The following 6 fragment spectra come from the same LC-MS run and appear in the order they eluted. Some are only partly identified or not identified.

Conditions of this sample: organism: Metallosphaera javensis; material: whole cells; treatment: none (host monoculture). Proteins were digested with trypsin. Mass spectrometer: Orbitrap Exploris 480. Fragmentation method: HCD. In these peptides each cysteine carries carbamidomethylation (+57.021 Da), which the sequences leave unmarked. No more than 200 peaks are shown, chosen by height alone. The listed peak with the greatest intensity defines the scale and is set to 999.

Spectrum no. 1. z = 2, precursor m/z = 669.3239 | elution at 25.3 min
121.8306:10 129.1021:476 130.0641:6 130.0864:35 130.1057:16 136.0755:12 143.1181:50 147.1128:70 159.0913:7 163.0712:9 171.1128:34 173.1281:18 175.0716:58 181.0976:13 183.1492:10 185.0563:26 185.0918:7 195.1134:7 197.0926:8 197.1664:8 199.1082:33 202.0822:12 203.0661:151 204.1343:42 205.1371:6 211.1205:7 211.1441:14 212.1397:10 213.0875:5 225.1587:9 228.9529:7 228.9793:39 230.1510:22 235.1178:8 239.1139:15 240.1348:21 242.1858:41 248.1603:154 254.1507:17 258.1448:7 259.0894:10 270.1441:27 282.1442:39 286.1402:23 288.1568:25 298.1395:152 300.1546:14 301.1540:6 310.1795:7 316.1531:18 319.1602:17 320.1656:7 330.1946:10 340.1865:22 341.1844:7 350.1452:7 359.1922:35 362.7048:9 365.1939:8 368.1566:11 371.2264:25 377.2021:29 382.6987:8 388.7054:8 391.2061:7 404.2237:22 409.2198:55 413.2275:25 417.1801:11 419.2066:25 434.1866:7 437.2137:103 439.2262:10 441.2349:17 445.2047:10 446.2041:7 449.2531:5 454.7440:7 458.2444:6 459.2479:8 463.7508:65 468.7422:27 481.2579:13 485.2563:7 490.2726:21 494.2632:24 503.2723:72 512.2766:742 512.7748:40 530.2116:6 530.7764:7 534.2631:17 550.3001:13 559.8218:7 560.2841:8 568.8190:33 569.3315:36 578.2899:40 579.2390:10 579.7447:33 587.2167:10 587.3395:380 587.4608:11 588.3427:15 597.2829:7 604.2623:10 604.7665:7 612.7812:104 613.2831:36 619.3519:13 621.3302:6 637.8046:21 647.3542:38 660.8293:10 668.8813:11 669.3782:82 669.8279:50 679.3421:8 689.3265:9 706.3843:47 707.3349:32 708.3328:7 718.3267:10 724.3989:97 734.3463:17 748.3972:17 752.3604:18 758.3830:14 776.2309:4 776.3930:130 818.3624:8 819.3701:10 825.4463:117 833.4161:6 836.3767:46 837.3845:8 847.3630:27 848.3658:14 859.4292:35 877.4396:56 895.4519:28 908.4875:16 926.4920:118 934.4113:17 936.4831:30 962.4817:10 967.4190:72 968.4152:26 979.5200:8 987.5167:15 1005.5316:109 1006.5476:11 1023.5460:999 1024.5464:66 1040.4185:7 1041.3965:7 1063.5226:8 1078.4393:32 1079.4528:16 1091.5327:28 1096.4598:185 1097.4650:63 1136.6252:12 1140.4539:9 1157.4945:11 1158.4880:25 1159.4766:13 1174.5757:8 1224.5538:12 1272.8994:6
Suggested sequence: IKEMEEK[Methyl]WSSG
Probability: 35%
Annotated peaks: y9 1096.4598, y10(2+) 612.7812, y8 967.4190, y9 isotope 1097.4650, y7 836.3767, b2 242.1858, y5 578.2899, y10(2+) isotope 613.2831, y6 707.3349, y9-18 1078.4393, y8 isotope 968.4152, b3 371.2264, y10 1224.5538, y10-17(2+) 604.2623, y2 163.0712, b2-17 225.1587, y6-18 689.3265, y7 isotope 837.3845, y7-18 818.3624, y5-18 560.2841, y10-17(2+) isotope 604.7665, imm W 159.0913, y6 isotope 708.3328

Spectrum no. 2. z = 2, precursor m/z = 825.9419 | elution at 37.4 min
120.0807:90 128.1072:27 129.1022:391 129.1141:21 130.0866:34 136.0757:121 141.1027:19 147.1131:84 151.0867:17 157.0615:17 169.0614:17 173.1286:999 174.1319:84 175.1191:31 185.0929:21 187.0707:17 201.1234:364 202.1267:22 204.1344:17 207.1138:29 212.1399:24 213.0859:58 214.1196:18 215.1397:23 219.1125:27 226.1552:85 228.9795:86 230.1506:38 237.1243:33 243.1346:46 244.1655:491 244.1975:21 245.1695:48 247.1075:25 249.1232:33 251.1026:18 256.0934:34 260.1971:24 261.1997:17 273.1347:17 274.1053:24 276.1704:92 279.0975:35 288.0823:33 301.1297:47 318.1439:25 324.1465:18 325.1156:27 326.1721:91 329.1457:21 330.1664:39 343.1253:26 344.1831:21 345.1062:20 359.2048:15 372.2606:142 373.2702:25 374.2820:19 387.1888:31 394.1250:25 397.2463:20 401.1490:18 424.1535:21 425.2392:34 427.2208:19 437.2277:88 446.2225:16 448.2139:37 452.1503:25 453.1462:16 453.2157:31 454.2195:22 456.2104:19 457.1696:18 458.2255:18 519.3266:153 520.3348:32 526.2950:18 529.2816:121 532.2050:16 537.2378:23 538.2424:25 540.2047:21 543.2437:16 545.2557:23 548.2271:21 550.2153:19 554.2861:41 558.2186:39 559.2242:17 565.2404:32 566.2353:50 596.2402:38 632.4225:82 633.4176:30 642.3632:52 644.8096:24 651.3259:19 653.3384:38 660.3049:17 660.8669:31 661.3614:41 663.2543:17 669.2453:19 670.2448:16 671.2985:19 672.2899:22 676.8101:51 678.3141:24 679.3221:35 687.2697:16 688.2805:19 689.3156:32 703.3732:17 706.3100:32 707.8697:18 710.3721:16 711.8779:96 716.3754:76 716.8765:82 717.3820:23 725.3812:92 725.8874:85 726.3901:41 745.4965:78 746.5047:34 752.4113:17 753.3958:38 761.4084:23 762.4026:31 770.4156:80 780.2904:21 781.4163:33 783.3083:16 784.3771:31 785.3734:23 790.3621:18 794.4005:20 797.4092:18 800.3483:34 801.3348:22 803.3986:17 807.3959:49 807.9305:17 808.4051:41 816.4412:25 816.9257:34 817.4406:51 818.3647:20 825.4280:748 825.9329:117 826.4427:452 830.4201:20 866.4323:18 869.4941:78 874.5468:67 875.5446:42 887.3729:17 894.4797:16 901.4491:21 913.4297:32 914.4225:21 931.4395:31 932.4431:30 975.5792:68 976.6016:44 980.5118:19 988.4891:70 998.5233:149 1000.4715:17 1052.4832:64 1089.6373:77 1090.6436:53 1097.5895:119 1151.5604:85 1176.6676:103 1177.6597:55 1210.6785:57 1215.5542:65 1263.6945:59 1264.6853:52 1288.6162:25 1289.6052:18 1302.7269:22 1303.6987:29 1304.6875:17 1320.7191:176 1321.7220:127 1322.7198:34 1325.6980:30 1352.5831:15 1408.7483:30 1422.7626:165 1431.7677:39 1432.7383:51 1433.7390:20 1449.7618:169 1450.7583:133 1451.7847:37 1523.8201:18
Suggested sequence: SIEGSSNTELIFKPK picked at isotope +1
Probability: 99%
Formula: C73H120N18O25
Annotated peaks: a2 173.1286, y2 244.1655, y1-18 129.1022, b2 201.1234, y12 1320.7191, y13 1449.7618, y4 519.3266, y3 372.2606, y13 isotope 1450.7583, y12 isotope 1321.7220, y10 1176.6676, y13(2+) 725.3812, int(FK) 276.1704, int(TEL-18) 326.1721, imm F 120.0807, y2-18 226.1552, y13(2+) isotope 725.8874, a2 isotope 174.1319, y1 147.1131, y13-17(2+) 716.8765, y5 632.4225, y6 745.4965, y9 1089.6373, y13-18(2+) 716.3754, y8 975.5792, y7 874.5468, y11 1263.6945, y9 isotope 1090.6436, y13-17 1432.7383, y2 isotope 245.1695, int(IE) 243.1346, y7 isotope 875.5446, y13(2+) 2nd isotope 726.3901, y13-18 1431.7677, b3 330.1664, prec-17(2+) 816.9257, y1-17 130.0866, y12 2nd isotope 1322.7198, y6 isotope 746.5047, int(EGS-18) 256.0934, y4 isotope 520.3348, y12(2+) 660.8669, b4 387.1888, y12-17 1303.6987, prec-18(2+) 816.4412, int(EGS) 274.1053, y13-17(2+) isotope 717.3820, int(IE-28) 215.1397, y12-18 1302.7269, b2 isotope 202.1267, int(TEL) 344.1831, y13-17 isotope 1433.7390, b5-18 456.2104, int(NTEL) 458.2255, int(EG-18) 169.0614, b10-18 1000.4715, int(EG) 187.0707, b9-18 887.3729, b6-18 543.2437

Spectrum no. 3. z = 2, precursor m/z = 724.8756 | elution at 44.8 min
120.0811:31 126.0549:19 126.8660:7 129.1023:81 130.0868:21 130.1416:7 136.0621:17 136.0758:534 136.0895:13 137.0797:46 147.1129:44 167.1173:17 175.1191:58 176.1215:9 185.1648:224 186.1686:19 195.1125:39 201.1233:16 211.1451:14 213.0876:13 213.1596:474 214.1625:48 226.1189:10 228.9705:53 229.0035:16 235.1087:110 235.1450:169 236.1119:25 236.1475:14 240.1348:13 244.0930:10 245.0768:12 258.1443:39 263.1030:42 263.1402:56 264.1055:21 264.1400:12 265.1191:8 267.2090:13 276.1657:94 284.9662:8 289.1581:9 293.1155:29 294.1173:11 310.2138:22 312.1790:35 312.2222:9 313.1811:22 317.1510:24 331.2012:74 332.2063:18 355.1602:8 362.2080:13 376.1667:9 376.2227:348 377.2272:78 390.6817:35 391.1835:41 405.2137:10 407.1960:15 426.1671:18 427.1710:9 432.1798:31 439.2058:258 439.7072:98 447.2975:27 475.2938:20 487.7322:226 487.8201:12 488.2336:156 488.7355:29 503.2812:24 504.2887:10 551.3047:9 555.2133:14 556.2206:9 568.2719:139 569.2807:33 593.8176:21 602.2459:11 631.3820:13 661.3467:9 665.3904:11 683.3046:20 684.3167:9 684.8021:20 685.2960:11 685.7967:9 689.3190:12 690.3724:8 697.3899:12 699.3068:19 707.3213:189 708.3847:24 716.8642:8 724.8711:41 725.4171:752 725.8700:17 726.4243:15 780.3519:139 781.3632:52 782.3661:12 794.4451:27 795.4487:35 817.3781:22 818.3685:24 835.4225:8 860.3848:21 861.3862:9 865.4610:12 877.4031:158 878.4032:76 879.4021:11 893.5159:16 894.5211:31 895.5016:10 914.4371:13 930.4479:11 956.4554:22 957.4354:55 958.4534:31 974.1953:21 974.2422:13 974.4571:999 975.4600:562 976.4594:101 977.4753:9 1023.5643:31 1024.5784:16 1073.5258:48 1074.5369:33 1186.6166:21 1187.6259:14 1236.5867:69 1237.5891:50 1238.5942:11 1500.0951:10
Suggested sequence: no reliable match

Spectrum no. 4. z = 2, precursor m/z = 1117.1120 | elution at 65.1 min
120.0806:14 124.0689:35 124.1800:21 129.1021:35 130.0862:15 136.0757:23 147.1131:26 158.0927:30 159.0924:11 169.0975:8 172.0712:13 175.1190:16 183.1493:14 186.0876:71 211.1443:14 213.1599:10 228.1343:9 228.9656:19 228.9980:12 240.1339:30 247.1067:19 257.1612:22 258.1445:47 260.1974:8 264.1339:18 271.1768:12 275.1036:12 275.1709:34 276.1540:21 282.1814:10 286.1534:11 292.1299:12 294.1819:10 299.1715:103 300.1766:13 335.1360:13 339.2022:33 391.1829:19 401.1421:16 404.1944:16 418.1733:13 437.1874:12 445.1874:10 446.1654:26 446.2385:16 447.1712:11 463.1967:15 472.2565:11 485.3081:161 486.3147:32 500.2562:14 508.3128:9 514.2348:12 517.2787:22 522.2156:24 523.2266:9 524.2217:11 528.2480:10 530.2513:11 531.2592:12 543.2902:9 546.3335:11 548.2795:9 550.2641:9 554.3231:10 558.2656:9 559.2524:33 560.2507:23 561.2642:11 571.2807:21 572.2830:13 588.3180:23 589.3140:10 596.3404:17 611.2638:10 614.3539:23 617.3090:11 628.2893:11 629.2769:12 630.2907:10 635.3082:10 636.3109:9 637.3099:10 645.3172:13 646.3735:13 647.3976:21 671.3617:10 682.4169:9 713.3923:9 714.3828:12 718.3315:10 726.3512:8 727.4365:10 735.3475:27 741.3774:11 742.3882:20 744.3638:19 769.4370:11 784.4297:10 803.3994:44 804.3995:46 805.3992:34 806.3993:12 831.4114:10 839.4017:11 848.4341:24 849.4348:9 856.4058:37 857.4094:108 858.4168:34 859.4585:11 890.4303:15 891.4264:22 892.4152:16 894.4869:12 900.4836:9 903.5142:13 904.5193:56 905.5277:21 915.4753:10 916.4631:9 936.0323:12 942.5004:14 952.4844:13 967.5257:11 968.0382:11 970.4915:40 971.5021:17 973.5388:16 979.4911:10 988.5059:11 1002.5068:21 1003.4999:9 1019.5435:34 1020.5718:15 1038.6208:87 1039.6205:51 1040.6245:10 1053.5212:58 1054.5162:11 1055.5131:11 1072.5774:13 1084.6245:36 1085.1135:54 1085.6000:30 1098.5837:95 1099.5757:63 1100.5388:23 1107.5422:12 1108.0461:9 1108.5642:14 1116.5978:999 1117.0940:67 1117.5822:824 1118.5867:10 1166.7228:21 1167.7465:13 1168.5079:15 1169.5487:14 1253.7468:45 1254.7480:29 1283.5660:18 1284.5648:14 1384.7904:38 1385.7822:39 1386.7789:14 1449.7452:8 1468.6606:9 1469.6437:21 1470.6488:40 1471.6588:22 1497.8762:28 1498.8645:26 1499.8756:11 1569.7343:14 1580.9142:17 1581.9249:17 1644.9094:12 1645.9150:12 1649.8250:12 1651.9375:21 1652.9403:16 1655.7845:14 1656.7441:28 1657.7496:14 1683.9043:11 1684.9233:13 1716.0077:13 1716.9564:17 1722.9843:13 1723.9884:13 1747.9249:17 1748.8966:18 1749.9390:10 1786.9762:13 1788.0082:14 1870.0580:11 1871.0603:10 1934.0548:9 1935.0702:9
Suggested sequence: NAIFAAM[Oxidation]LMSKPTLLEPLQK picked at isotope +1
Probability: 99%
Formula: C101H170N24O28S2
Annotated peaks: y4 485.3081, b3 299.1715, y9 1038.6208, b2 186.0876, y9 isotope 1039.6205, y2-17 258.1445, y11 1253.7468, y12 isotope 1385.7822, y12 1384.7904, y1-18 129.1021, y2 275.1709, int(PLQ) 339.2022, y4 isotope 486.3147, a2 158.0927, y11 isotope 1254.7480, y13 1497.8762, b7 735.3475, y1 147.1131, b8 848.4341, y5 614.3539, b6 588.3180, b5 517.2787, y2-18 257.1612, b10-64 1002.5068, b6-17 571.2807, y10 1166.7228, y15-64 1651.9375, b16 1747.9249, y14-64 isotope 1581.9249, y5-18 596.3404, y14-64 1580.9142, b4 446.2385, y15-64 isotope 1652.9403, y1-17 130.0862, imm F 120.0806, b5-17 500.2562, y12 2nd isotope 1386.7789, y16 1786.9762, b3 isotope 300.1766, b6-17 isotope 572.2830, y16-64 isotope 1723.9884, y16-64 1722.9843, a3 271.1768, y14 1644.9094, int(FAAM[Oxidation]) 437.1874, y14 isotope 1645.9150, y17-64 1870.0580, y17(2+) 967.5257, int(PTLLE) 554.3231, b9-64 915.4753, y6 727.4365, y9 2nd isotope 1040.6245, b8-17 831.4114, y17-64 isotope 1871.0603, b7-17 718.3315, b8 isotope 849.4348, y17 1934.0548, y17 isotope 1935.0702

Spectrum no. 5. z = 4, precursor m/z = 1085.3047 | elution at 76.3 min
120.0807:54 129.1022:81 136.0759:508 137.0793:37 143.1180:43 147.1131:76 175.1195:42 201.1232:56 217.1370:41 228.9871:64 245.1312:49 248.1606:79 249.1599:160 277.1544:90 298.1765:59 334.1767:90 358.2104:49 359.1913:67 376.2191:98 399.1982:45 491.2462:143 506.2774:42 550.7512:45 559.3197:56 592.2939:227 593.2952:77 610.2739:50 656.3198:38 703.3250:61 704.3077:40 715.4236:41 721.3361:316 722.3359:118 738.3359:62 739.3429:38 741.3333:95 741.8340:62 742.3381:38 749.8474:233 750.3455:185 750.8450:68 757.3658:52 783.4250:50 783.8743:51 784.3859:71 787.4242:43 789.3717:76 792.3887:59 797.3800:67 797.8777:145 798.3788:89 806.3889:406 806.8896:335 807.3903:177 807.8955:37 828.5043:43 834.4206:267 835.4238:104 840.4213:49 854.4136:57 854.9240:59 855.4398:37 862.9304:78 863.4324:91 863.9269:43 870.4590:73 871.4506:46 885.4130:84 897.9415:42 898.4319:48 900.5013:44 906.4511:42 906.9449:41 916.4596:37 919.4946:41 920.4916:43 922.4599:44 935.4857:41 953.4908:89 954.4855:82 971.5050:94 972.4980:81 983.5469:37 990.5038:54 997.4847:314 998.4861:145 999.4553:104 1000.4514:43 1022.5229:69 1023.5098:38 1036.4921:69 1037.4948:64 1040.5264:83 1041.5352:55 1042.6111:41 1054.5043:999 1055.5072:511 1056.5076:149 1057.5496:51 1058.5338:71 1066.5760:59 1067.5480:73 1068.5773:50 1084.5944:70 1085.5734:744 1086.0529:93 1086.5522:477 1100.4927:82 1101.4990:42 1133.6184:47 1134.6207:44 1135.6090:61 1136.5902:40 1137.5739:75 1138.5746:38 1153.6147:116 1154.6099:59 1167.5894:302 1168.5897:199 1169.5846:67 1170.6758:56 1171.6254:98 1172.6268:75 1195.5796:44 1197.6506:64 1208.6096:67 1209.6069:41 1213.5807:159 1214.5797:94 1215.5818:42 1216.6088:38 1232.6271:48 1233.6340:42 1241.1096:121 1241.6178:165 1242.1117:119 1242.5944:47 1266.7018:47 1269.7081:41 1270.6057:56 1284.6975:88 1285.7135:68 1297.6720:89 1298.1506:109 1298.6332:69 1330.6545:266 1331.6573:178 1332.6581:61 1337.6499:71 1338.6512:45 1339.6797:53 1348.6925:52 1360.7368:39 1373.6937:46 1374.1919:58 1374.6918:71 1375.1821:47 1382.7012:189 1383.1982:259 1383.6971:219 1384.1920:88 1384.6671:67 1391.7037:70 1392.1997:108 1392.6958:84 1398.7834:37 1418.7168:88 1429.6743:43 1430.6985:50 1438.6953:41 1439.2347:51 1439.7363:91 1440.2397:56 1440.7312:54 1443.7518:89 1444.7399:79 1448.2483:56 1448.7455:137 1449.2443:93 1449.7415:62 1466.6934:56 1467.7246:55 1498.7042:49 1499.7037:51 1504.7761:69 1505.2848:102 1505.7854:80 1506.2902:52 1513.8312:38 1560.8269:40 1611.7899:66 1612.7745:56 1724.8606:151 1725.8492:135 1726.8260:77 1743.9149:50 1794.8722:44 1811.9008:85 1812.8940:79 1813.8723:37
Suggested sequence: unassigned

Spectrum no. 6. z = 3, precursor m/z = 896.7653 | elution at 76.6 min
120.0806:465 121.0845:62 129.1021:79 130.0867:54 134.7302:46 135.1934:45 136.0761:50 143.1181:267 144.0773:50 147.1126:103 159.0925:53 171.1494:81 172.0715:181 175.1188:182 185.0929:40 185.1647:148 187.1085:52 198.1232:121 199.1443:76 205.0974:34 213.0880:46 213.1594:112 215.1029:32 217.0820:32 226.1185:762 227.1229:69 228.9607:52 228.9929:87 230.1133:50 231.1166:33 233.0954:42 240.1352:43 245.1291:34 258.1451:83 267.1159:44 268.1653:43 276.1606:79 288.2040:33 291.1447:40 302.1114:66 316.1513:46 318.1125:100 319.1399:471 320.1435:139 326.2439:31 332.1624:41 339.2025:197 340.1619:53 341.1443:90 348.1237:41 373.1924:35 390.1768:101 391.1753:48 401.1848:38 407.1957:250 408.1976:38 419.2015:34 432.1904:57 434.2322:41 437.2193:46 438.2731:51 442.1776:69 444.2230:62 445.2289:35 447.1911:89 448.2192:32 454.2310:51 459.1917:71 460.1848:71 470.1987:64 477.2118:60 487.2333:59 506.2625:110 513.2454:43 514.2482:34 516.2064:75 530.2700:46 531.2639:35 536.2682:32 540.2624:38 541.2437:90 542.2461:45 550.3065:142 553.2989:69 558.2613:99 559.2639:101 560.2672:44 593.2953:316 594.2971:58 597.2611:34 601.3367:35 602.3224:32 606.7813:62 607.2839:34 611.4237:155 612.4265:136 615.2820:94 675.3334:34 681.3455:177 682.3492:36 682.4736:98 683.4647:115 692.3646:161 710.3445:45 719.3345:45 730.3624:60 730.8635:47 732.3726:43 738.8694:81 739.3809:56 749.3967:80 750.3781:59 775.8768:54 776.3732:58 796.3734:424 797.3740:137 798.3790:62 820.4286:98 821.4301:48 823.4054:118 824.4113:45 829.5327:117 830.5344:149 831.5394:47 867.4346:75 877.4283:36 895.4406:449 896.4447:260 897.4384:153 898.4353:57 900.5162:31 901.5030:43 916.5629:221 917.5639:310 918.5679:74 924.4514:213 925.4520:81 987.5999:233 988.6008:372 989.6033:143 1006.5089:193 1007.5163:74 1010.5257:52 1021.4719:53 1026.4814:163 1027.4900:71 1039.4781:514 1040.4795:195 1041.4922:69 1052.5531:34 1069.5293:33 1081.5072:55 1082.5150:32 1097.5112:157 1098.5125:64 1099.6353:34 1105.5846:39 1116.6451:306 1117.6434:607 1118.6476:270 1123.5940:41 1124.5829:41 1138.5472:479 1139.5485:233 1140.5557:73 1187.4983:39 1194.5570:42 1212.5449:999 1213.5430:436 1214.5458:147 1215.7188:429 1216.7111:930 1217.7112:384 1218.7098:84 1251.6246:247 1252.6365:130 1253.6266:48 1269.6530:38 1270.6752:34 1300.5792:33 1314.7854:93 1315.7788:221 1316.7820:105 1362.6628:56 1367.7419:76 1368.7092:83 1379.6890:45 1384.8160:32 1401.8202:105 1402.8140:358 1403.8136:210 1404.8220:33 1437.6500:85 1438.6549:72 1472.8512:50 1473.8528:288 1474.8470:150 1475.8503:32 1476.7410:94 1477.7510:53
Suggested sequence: MYK[Methyl]LMDVMADPQLVDTMVSVMEK
Probability: 85%
Formula: C116H194N26O36S5
Annotated peaks: b10 1212.5449, y9 1039.4781, y10 1138.5472, b10 isotope 1213.5430, b6 796.3734, y5 593.2953, y3 407.1957, y11 1251.6246, y10 isotope 1139.5485, y8 924.4514, int(PQL) 339.2025, y9 isotope 1040.4795, b5 681.3455, b8 1026.4814, y6 692.3646, b9 1097.5112, b10 2nd isotope 1214.5458, b4 550.3065, b6 isotope 797.3740, y11 isotope 1252.6365, y7 823.4054, y4 506.2625, y1 147.1126, b6-17(2+) 390.1768, int(MAD) 318.1125, y13 1476.7410, int(DPQ) 341.1443, int(VDTM) 447.1911, b12 1437.6500, y2-18 258.1451, y8 isotope 925.4520, y13(2+) 738.8694, y1-18 129.1021, y10 2nd isotope 1140.5557, b12 isotope 1438.6549, b8 isotope 1027.4900, int(PQLVD) 553.2989, b9 isotope 1098.5125, b10(2+) 606.7813, b6 2nd isotope 798.3790, y13-17(2+) 730.3624, b13(2+) isotope 776.3732, y5 isotope 594.2971, y12-17 1362.6628, b13(2+) 775.8768, y1-17 130.0867, y13 isotope 1477.7510, y9-18 1021.4719, int(PQLV) 438.2731, int(DPQL) 454.2310, imm Y 136.0761, y13-17(2+) isotope 730.8635, b3 437.2193, int(VDT) 316.1513, y7 isotope 824.4113, b12(2+) 719.3345, y12 1379.6890, a2 267.1159, int(TMV) 332.1624, int(DTM) 348.1237, b9-18(2+) 540.2624, y3 isotope 408.1976, b5 isotope 682.3492, b7-18 877.4283, y6-17 675.3334, b10(2+) isotope 607.2839, a9 1069.5293, b7(2+) 448.2192